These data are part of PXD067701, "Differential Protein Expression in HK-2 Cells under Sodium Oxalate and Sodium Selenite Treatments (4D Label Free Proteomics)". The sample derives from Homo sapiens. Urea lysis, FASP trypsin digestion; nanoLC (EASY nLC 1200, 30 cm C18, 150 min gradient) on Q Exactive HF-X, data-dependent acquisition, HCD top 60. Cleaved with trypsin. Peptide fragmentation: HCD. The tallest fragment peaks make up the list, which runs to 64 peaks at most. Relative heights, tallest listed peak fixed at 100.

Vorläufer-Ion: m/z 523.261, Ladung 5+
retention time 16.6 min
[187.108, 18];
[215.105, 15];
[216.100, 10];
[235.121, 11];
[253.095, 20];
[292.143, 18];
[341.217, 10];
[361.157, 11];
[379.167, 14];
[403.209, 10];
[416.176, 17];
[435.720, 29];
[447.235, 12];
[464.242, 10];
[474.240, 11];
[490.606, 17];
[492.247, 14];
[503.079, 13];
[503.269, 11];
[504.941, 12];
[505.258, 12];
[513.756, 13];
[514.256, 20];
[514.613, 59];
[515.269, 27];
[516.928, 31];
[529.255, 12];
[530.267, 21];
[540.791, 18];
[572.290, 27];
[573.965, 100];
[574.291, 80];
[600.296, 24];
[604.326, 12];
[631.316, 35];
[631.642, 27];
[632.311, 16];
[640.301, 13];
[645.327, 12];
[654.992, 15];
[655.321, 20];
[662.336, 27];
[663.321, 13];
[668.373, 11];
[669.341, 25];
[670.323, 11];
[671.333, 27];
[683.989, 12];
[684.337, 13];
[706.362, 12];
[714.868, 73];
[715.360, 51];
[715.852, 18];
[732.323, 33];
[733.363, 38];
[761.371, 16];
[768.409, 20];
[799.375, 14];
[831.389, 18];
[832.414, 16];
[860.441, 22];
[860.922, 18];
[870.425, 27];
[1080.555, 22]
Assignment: YGSALASAGDPGHPNHPLHASQNSAR
Est. probability: 90%
Other contenders: n/a
Modifications: none
Formula: C110H166N38O37
Monoisotopic mass: 2611.2276 Da
Intensity explained: 46%
Bond coverage: 12 of 25
Taxon: Homo sapiens
Residues whose order the peaks leave open: Y1-A4, G9-D10, P11-H13, P14-H16, P17-L18, S21-Q22, N23-R26
Peak labels: internal GSA (216.100) | internal PGH (292.143) | b_4-H2O (361.157) | b_4 (379.167) | y_8²⁺ (435.720) | y_4 (447.235) | b_5-H2O (474.240) | b_5 (492.247) | y_10²⁺ (540.791) | y_16³⁺ (573.965) | y_11-H2O²⁺ (600.296) | y_18³⁺ (631.316) | b_7-H2O (632.311) | internal PGHPNH (640.301) | y_19³⁺ (654.992) | y_19³⁺ isotope (655.321) | y_6 (662.336) | y_20³⁺ (683.989) | y_13-NH3²⁺ (706.362) | y_13²⁺ (714.868) | y_7-H2O (715.360) | y_7 (733.363) | y_16²⁺ (860.441) | y_8 (870.425) | y_10 (1080.555)